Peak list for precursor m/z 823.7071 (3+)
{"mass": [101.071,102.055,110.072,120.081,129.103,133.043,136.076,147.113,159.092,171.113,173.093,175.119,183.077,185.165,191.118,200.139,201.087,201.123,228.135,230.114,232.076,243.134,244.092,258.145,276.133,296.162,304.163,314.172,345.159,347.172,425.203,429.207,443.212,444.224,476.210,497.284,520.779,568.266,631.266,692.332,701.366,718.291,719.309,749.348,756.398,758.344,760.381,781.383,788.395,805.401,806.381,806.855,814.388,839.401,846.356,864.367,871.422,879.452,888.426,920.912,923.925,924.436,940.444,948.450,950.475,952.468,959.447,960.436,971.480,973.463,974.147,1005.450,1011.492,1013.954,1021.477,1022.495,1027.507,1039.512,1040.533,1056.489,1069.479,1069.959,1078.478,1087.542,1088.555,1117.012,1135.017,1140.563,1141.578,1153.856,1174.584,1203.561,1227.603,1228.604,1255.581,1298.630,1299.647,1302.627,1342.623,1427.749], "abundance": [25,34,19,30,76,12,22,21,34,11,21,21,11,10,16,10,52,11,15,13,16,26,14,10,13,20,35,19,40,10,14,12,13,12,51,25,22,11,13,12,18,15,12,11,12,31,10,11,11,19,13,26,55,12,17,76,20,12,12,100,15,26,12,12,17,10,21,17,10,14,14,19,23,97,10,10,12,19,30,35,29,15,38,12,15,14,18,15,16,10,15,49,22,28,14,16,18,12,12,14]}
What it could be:
1. EALEWLDDNQSVEKEDYEEK | 99%
Molecular formula: C106H157N25O43
Precursor error: +5.2 ppm
Matched intensity: 40%
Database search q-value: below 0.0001
Residues the ladder does not order: E1-A2, S11-V12, K14-D16, Y17-E19
Peak assignments: [(101.071, "imm. Q"), (102.055, "a1"), (129.103, "y1-H2O"), (136.076, "imm. Y"), (147.113, "y1"), (159.092, "imm. W"), (173.093, "a2"), (183.077, "b2-H2O"), (201.087, "b2"), (258.145, "y2-H2O"), (296.162, "b3-H2O"), (314.172, "b3"), (425.203, "b4-H2O"), (443.212, "b4"), (568.266, "y4"), (692.332, "y11++"), (749.348, "y12++"), (806.855, "y13++"), (839.401, "b7-H2O"), (864.367, "y14++"), (920.912, "y15++"), (940.444, "y7"), (1005.450, "y16-NH3++"), (1013.954, "y16++"), (1069.479, "y8"), (1069.959, "y17-NH3++"), (1078.478, "y17++"), (1135.017, "y18++"), (1255.581, "y10")]

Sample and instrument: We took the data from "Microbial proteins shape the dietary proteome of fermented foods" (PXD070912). The digesting enzyme was trypsin. Fragmentation by HCD; spectra measured on Orbitrap Exploris 480.